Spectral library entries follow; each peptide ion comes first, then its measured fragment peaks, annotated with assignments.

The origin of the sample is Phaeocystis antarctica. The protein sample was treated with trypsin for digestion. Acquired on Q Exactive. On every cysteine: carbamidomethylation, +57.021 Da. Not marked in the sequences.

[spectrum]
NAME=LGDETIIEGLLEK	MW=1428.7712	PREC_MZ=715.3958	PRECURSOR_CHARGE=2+
mass/charge, I, annotation
120.080, 100, 
129.102, 61, y1-H2O
147.112, 58, y1
136.075, 56, 
183.148, 50, 
159.091, 48, 
170.059, 39, 
175.118, 39, 
157.133, 39, 
101.071, 37, 
185.128, 31, 
299.171, 31, 
211.144, 29, 
171.112, 29, b2
999.522, 28, 
110.071, 27, 
852.462, 26, 
130.086, 25, y1-NH3
102.055, 23, imm(E)
201.122, 23, 
260.196, 22, 
173.128, 21, 
801.474, 21, y7
197.127, 20, 
143.117, 20, a2
185.164, 20, 
186.087, 19, 
169.097, 19, 
286.137, 19, b3
155.080, 18, 
159.113, 16, 
130.065, 16, 
141.102, 16, 
203.121, 16, 
231.116, 15, 
724.391, 15, b7-H2O
810.400, 15, 
199.180, 14, 
129.066, 13, 
324.133, 13, 
215.139, 13, 
300.155, 13, 
559.342, 13, y5
104.053, 13, 
213.087, 12, 
561.331, 12, 
132.081, 12, 
187.071, 12, 
688.377, 11, y6
324.228, 11, 
115.087, 11, 
229.117, 10, 
159.077, 10, 
243.133, 10, 
245.077, 10, 
227.174, 10, 
173.055, 10, 
1000.512, 10, 
462.266, 10, 
844.407, 9, 
258.108, 6, 
185.091, 6, 
927.462, 6, 
187.144, 6, 
Confidence: high, 90%

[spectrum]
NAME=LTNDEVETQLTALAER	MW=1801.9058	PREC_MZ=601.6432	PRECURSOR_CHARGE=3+
mass/charge, I, annotation
660.367, 100, y6
185.165, 67, 
559.319, 51, y5
175.119, 49, y1
215.139, 43, b2
488.282, 42, y4
773.458, 40, y7
129.102, 38, 
136.076, 36, 
355.207, 31, 
375.198, 30, y3
187.144, 25, a2
213.159, 24, 
173.128, 24, 
143.118, 23, 
171.113, 22, 
243.133, 22, 
201.123, 21, 
699.355, 20, 
230.113, 20, 
147.113, 20, 
747.375, 19, 
159.091, 16, 
173.091, 15, 
157.133, 14, 
573.253, 14, b5
277.118, 14, 
185.128, 14, 
270.145, 13, 
245.077, 13, 
197.128, 13, b2-H2O
130.086, 12, 
959.532, 12, 
270.181, 12, 
249.123, 12, 
229.118, 12, 
1142.564, 12, 
209.103, 11, 
812.441, 11, 
183.149, 11, 
801.362, 11, b7
847.467, 11, 
129.065, 11, 
230.077, 10, 
199.180, 10, 
218.150, 10, 
1027.531, 10, 
304.162, 10, y2
242.150, 10, 
213.086, 10, 
358.167, 10, 
1271.595, 10, 
228.134, 10, 
145.097, 10, 
313.154, 10, 
359.118, 10, int NDE
185.092, 9, 
183.113, 9, 
201.087, 9, 
672.317, 9, b6
860.462, 9, 
468.294, 9, 
331.123, 9, int TND
204.134, 9, 
Confidence: very high, 99%

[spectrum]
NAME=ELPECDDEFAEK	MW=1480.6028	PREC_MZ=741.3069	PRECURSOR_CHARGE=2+
mass/charge, I, annotation
620.245, 100, y10++
215.139, 80, a2
240.134, 77, 
845.435, 70, 
199.108, 61, 
169.097, 61, 
1013.387, 58, y8
227.102, 50, 
311.171, 42, 
147.113, 38, y1
141.102, 38, 
129.102, 37, y1-H2O
382.207, 34, 
197.128, 34, 
1142.431, 33, y9
256.092, 27, 
720.404, 26, 
859.395, 26, 
185.056, 26, 
1239.486, 25, y10
268.165, 23, 
102.055, 20, a1
347.192, 19, y3
130.086, 18, y1-NH3
339.202, 18, 
120.081, 17, imm(F)
169.133, 16, 
494.260, 16, y4
623.302, 15, y5
853.357, 15, y7
175.119, 15, 
649.366, 14, 
916.476, 14, 
274.103, 14, 
276.154, 13, y2
578.330, 13, 
243.132, 13, b2
738.333, 13, y6
453.245, 12, 
387.134, 12, int PEC
611.233, 12, 
1226.630, 12, 
258.144, 11, y2-H2O
186.123, 11, 
617.185, 11, int PECDD
283.176, 11, 
677.351, 11, 
360.225, 11, 
115.087, 11, 
1227.650, 11, 
423.224, 11, 
987.511, 10, 
628.288, 10, 
270.145, 10, 
410.240, 10, 
136.076, 10, 
354.213, 10, 
481.279, 10, 
325.187, 9, 
699.324, 9, 
444.748, 9, 
502.155, 9, 
1058.539, 9, 
159.091, 9, 
Confidence: very high, 99%

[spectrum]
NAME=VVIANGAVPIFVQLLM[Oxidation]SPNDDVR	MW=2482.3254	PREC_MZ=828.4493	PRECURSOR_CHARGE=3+
mass/charge, I, annotation
802.365, 100, y7
274.187, 100, y2
715.336, 78, y6
949.399, 76, y8
885.400, 76, y8-CH4SO
175.118, 71, y1
199.144, 69, b2
898.501, 62, 
1062.486, 58, y9
998.479, 57, 
171.149, 47, a2
1175.558, 47, y10
897.999, 38, 
762.422, 38, 
228.133, 36, int GAV
312.228, 36, b3
807.060, 35, 
358.211, 35, int PIF
211.143, 33, 
724.429, 33, b8
1199.672, 32, 
343.160, 31, 
183.148, 31, 
1242.653, 29, 
197.128, 29, 
1143.591, 29, 
585.339, 29, int PIFVQ
268.164, 27, int AVP
791.963, 27, 
1048.534, 27, 
897.490, 27, 
185.128, 26, 
1523.826, 26, 
243.108, 26, int ANG
389.214, 25, y3
326.170, 24, 
201.123, 24, 
227.174, 24, 
721.402, 23, 
942.531, 23, 
625.363, 23, b7
1343.680, 23, 
242.150, 23, 
199.180, 23, 
957.517, 23, 
244.164, 22, 
306.143, 22, 
368.127, 22, 
297.119, 21, 
171.112, 21, 
173.128, 21, 
934.567, 21, b10
304.128, 20, 
215.138, 20, 
1111.581, 20, 
1695.886, 19, 
1303.630, 19, y11
185.165, 17, 
897.001, 14, 
457.283, 13, int VPIF
282.181, 12, 
1048.052, 12, 
229.118, 12, 
572.295, 12, 
Confidence: very high, 99%

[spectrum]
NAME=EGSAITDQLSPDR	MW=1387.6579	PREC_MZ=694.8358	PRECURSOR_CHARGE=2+
mass/charge, I, annotation
931.446, 100, y8
136.075, 76, 
175.118, 72, y1
327.129, 45, b4-H2O
129.102, 23, 
829.407, 23, 
215.103, 23, 
387.195, 22, y3
474.229, 22, y4
587.314, 21, y5
1044.534, 20, y9
101.071, 20, imm(Q)
147.113, 20, 
185.164, 20, 
110.072, 19, 
329.181, 19, int QLS
728.362, 19, 
1032.520, 18, 
311.168, 17, int QLS-H2O
228.134, 17, 
229.117, 17, 
830.391, 17, y7
185.128, 17, int AI
274.100, 15, b3
248.161, 15, 
715.368, 15, y6
242.149, 14, int QL
155.082, 14, 
169.059, 13, b2-H2O
133.042, 13, 
Confidence: very high, 99%